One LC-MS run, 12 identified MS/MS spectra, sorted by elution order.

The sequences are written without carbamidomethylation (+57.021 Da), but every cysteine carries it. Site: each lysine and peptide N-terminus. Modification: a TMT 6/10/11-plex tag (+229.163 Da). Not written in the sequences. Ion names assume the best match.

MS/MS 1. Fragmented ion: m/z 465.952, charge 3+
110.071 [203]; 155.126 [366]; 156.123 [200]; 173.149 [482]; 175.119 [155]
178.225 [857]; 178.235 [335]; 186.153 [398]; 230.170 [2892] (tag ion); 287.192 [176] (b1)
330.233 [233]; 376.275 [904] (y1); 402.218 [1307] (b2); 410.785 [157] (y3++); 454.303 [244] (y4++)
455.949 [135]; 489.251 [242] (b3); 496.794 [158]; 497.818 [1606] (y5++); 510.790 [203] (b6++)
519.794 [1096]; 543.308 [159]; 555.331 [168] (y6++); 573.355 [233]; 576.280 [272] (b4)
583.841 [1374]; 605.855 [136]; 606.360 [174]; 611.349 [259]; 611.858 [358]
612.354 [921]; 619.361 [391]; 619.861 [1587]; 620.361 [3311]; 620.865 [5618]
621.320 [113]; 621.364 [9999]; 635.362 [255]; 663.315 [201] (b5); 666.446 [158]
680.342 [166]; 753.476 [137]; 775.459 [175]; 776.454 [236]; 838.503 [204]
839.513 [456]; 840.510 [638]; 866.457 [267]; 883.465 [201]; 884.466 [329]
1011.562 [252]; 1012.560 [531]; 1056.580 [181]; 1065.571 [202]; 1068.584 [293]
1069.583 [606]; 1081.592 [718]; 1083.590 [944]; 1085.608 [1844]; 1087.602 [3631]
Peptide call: GDSSSKK
Estimated confidence: probable
Alternative assignments: nothing close

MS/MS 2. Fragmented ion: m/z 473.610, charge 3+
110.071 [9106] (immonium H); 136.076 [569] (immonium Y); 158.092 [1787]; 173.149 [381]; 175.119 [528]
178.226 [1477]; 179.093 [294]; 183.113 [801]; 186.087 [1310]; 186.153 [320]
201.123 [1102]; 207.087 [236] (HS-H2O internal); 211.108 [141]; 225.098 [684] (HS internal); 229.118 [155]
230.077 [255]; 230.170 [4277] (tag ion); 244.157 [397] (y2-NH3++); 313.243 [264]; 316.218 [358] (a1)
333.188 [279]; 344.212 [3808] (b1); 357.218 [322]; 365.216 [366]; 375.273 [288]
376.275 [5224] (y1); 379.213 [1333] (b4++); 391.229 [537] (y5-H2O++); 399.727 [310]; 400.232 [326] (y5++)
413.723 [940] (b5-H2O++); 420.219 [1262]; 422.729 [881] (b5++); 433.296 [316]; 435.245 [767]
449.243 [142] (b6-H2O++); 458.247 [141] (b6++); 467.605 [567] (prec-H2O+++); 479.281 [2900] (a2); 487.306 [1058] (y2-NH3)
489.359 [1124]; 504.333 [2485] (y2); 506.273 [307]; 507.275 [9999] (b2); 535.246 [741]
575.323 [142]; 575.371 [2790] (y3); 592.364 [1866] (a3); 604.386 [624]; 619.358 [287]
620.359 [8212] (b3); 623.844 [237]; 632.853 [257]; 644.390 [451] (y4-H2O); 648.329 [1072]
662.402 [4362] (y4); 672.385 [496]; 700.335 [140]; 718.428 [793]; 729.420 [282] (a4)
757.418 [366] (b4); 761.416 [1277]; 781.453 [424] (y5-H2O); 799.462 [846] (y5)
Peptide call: NYIHSAQK
Estimated confidence: confident
Alternative assignments: nothing close

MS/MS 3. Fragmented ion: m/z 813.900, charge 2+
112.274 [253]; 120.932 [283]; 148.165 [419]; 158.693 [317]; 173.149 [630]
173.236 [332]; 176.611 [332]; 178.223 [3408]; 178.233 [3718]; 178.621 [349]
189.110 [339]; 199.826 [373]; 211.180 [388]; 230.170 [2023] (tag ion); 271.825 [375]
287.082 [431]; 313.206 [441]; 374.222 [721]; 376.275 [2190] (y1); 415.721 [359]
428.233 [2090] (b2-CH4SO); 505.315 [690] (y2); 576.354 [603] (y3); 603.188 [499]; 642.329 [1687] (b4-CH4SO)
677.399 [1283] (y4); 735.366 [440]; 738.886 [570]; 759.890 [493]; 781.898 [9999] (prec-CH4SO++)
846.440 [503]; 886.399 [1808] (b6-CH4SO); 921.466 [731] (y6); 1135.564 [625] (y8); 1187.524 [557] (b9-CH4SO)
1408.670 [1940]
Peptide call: M[+15.9949]DVDEDTAEK
Estimated confidence: probable
Alternative assignments: nothing close

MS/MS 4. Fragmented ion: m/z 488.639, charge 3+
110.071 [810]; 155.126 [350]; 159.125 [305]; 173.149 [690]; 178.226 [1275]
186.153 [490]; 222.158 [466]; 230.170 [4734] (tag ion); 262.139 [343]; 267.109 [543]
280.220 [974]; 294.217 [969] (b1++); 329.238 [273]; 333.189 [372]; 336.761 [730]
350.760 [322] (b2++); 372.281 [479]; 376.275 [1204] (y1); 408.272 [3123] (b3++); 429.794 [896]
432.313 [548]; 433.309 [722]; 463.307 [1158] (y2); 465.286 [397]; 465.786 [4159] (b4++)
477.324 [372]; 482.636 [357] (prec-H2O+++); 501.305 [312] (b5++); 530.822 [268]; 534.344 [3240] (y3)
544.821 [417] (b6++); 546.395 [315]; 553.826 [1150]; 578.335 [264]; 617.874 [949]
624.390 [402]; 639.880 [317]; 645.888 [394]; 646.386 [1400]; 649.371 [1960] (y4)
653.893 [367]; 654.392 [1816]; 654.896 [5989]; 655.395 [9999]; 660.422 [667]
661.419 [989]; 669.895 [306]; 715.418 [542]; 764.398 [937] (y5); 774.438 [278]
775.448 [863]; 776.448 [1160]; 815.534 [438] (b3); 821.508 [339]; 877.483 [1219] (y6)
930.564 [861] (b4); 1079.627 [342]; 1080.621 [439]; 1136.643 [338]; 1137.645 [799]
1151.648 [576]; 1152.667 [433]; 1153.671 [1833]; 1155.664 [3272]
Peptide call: KLDDASK
Estimated confidence: confident
Alternative assignments: nothing close

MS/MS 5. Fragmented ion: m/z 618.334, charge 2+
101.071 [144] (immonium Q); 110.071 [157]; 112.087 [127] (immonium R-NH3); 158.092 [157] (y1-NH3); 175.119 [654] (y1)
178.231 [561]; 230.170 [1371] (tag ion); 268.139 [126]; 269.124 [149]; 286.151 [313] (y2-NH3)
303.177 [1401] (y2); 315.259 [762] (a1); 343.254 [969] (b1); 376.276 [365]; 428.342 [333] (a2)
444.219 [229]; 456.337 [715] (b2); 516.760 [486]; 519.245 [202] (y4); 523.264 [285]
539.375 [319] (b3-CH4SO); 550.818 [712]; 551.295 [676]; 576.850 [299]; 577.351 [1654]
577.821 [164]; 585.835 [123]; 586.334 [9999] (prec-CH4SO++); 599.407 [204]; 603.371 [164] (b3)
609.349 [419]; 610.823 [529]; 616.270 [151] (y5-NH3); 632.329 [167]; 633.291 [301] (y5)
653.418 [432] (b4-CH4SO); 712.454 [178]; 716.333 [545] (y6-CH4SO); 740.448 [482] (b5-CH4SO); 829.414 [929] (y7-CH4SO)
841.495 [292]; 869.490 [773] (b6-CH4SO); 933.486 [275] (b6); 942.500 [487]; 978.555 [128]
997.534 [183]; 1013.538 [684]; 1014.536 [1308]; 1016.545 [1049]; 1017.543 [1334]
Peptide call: LLM[+15.9949]NSEQR
Estimated confidence: confident
Alternative assignments: nothing close

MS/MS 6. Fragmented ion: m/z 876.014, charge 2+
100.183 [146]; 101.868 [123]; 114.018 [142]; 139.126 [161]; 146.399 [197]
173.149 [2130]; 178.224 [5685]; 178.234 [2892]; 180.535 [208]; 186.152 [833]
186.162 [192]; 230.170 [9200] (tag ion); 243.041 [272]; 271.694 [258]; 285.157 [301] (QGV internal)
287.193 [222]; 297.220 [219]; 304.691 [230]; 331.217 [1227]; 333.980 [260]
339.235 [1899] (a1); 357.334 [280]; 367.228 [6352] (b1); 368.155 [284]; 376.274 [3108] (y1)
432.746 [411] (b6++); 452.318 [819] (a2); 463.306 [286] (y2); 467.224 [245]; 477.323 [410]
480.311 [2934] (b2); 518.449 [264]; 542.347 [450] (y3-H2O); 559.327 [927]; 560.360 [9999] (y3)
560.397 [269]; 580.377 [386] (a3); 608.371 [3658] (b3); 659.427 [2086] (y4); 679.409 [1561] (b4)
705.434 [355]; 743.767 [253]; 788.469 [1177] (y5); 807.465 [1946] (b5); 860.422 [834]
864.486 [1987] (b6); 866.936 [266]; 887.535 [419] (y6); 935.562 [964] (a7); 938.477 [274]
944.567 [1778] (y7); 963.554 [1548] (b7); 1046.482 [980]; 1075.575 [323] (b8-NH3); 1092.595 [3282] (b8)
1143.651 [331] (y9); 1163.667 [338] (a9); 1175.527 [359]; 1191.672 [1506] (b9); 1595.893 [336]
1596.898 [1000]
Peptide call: HLQAQGVEVPSK
Estimated confidence: confident
Alternative assignments: nothing close
Likely interfering peptide: TIDEGDADEVTK [z=2] - y2 477.323, b3 559.327, y4 705.434, b6 860.422, b8 1046.482, b9 1175.527

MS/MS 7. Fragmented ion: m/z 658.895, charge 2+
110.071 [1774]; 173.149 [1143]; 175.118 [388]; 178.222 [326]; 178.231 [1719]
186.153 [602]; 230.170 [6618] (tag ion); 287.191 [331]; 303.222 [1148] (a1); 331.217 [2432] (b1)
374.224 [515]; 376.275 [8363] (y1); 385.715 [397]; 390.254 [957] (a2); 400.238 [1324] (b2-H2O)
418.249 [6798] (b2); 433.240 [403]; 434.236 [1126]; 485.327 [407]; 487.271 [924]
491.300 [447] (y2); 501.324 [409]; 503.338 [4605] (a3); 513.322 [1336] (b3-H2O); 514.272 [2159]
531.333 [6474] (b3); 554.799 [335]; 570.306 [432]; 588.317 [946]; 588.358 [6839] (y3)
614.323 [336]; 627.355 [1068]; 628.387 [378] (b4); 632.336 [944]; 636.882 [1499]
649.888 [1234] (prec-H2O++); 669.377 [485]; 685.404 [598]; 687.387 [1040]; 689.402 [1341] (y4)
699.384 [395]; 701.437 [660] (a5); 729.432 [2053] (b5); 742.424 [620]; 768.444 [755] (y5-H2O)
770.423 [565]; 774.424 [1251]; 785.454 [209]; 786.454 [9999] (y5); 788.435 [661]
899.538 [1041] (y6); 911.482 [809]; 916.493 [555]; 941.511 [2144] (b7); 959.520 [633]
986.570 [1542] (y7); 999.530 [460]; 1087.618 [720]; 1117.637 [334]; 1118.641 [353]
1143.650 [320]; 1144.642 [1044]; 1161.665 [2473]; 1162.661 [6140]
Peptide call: TSLPTPDK
Estimated confidence: confident
Alternative assignments: nothing close

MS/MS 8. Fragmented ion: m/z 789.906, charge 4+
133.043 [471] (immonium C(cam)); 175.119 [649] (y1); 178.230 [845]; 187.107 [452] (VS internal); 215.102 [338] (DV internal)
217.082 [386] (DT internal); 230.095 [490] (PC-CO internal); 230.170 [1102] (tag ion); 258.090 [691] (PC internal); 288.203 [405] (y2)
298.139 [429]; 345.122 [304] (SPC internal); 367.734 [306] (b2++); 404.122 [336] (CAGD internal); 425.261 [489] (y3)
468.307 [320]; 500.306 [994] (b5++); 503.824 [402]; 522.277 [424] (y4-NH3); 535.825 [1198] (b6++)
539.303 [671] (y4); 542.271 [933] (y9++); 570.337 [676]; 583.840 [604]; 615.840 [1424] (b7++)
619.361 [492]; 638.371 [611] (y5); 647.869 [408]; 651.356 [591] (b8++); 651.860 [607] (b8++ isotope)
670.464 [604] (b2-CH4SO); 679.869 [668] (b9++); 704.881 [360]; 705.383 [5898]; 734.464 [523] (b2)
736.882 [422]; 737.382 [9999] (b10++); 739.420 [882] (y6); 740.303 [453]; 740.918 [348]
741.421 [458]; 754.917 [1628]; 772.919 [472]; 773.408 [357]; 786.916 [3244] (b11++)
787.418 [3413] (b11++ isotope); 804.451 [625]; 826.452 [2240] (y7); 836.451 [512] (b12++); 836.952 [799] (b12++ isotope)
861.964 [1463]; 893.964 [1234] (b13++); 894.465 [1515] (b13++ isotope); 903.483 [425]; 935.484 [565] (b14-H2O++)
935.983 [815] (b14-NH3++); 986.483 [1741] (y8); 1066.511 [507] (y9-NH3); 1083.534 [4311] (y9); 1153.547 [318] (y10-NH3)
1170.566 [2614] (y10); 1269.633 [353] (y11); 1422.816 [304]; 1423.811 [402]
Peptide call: M[+15.9949]KPPAACAGDVVDTVSPCSTVNHLR
Estimated confidence: confident
Alternative assignments: nothing close

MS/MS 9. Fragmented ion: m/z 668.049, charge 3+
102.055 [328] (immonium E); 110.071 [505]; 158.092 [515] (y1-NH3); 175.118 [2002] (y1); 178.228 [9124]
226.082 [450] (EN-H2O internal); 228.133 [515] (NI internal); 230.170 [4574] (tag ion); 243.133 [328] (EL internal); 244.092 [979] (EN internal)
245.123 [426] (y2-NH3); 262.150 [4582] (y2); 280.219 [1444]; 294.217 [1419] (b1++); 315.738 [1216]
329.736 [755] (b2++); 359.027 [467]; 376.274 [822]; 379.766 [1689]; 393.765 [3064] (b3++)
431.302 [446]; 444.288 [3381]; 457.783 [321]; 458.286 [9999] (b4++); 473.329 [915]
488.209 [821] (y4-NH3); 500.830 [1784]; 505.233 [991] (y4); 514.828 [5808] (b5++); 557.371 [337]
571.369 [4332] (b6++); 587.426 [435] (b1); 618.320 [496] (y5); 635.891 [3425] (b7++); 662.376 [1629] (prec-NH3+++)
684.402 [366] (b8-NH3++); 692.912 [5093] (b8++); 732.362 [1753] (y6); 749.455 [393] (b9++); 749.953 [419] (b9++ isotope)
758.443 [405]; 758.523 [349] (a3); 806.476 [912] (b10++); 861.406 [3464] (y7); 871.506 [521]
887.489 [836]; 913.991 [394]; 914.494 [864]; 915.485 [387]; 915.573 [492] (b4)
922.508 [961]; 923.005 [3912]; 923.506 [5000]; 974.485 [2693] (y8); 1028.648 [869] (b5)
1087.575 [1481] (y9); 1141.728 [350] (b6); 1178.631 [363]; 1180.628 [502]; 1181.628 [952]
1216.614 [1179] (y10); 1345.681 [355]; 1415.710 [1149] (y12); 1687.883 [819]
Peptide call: KAQELIENINESR
Estimated confidence: confident
Alternative assignments: nothing close

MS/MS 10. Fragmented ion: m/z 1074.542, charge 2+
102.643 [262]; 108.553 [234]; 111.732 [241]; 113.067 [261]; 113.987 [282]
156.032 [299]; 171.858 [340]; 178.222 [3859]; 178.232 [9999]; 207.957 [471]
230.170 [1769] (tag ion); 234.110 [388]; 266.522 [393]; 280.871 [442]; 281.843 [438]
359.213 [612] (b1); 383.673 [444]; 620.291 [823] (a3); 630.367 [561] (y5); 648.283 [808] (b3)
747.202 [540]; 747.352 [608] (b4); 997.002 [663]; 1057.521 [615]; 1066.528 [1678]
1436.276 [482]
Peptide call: ECEVLSEVVEDREAVR
Estimated confidence: probable
Alternative assignments: nothing close

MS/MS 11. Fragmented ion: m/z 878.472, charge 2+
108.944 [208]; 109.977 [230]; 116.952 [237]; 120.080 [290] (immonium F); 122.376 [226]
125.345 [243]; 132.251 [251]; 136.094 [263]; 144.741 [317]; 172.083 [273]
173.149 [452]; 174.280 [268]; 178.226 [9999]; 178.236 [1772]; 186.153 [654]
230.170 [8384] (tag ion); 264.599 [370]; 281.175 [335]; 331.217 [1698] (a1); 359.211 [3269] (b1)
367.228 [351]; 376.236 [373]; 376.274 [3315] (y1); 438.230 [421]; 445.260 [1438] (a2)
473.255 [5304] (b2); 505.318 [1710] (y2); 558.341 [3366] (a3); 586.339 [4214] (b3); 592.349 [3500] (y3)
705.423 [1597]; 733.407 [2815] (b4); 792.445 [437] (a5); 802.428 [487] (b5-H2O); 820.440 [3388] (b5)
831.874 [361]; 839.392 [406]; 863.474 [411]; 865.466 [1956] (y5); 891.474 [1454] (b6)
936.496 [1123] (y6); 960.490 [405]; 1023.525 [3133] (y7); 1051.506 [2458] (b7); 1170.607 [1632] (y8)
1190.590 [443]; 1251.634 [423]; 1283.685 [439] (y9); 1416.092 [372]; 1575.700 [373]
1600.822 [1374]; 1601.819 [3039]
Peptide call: ENLFSACISEK
Estimated confidence: confident
Alternative assignments: nothing close

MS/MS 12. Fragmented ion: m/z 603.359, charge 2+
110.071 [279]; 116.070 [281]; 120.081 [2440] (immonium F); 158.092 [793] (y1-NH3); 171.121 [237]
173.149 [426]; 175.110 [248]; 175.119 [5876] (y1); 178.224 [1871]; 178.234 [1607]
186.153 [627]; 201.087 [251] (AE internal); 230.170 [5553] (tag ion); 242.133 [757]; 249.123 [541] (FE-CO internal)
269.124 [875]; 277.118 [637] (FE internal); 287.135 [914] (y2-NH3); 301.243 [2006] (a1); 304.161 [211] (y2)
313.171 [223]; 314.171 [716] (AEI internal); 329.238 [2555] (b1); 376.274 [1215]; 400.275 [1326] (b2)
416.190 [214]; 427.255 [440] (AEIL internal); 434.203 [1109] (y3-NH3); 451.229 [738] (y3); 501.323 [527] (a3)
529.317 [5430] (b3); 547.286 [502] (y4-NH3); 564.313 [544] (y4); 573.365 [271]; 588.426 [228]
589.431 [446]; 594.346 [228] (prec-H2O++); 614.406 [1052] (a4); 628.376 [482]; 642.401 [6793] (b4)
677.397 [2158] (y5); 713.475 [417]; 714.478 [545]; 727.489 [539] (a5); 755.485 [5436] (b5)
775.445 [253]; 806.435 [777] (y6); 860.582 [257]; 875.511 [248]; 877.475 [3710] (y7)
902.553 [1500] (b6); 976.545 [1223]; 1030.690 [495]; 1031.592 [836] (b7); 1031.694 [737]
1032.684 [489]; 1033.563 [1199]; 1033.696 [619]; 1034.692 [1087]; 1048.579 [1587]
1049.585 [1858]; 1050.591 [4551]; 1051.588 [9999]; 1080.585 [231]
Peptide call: VAEILFER
Estimated confidence: confident
Alternative assignments: nothing close

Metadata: The specimen is from Rattus norvegicus. Digestion of the proteins employed trypsin. MS instrument: Q Exactive | fragmentation: HCD.